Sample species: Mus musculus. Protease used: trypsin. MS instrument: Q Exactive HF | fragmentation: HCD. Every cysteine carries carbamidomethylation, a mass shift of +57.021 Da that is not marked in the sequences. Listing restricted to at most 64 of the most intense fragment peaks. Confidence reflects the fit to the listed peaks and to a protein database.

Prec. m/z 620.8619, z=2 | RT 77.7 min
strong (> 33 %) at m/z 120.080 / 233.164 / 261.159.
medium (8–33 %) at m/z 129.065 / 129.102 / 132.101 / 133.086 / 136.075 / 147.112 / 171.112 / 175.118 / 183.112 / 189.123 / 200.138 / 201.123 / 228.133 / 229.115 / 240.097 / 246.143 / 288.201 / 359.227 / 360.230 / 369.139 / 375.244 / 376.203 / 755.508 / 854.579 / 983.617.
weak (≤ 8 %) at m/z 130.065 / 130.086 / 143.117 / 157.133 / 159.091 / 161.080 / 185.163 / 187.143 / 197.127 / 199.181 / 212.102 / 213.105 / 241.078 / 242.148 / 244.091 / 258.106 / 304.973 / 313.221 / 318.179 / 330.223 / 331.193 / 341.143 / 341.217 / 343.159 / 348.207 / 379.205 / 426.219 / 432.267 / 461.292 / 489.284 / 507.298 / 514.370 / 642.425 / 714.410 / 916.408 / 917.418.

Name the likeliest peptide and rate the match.
#1 EQEVLQLLIR (99%)

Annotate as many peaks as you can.
175.118: y1
240.097: b2-H2O
241.078: b2-NH3
258.106: b2
288.201: y2
369.139: b3-H2O
514.370: y4
642.425: y5
755.508: y6
854.579: y7
983.617: y8

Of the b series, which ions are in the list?
b2.

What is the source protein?
Ankyrin repeat domain 50 (Ankrd50, F7BE84), residues 456 to 465.